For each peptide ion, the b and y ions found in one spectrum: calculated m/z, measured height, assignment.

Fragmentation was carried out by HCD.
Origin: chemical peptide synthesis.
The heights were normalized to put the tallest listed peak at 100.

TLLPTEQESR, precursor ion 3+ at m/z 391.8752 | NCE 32
175.119 54 y1
215.139 22 b2
262.151 27 y2
391.194 100 y3
519.252 20 y4
648.295 7 y5

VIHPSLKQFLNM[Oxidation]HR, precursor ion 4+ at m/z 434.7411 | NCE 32
156.593 8 y2++
175.119 86 y1
213.160 20 b2
230.110 7 y3++
267.655 4 b5++
287.132 18 y4++
312.178 60 y2
343.674 19 y5++
350.219 94 b3
417.208 26 y6++
452.274 9 b8++
459.213 28 y3
462.915 45 y11+++
475.595 6 b12+++
508.602 33 y12+++
525.808 4 b9++
534.303 13 b5
545.285 26 y8++
546.296 11 y13+++
573.256 94 y4
601.827 20 y9++
645.343 41 y10++
647.388 7 b6
686.340 53 y5
693.869 100 y11++
775.482 7 b7
833.409 48 y6
961.467 32 y7
1089.562 7 y8

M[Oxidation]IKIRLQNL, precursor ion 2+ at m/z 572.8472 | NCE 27
132.102 4 y1
246.145 15 y2
261.127 20 b2
374.203 3 y3
386.249 3 b6++
389.222 7 b3
442.787 35 y7++
450.278 28 b7++
487.287 3 y4
502.306 10 b4
507.300 42 b8++
643.389 33 y5
658.407 6 b5
756.473 79 y6
771.491 10 b6
884.568 100 y7
899.549 17 b7
997.652 10 y8